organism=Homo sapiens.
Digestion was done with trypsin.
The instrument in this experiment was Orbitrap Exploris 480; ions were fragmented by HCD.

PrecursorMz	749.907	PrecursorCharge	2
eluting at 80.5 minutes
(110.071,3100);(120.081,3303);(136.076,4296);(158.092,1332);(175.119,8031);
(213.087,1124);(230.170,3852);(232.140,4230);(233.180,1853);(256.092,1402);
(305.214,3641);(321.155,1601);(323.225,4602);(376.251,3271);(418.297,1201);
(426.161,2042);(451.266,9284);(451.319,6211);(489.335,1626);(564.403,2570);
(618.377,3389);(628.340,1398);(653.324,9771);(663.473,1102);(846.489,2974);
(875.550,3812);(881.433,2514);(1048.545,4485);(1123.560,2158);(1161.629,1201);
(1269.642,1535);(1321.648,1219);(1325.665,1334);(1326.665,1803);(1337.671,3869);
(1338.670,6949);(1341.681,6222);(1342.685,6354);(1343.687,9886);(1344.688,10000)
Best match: [TMTpro]-ALELDSN[Deamidated]LYR
Reliability: very strong, 99%
Formula: C60[13C]7H108N14[15N]2O22
Intensity explained: 40%
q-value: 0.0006
From protein: Myosin-9 (MYH9, P35579)
Residues: 746-755
Organism: Homo sapiens
Observed mass: 1497.799 Da
Labelled peaks: 653.324 -> y5 | 451.266 -> y3 | 175.119 -> y1 | 1048.545 -> b7 | 136.076 -> immonium Y | 305.214 -> whole tag | 618.377 -> b3 | 376.251 -> b1 | 846.489 -> b5 | 881.433 -> y7 | 1123.560 -> y9 | 489.335 -> b2 | 321.155 -> y2-NH3 | 158.092 -> y1-NH3 | 1161.629 -> b8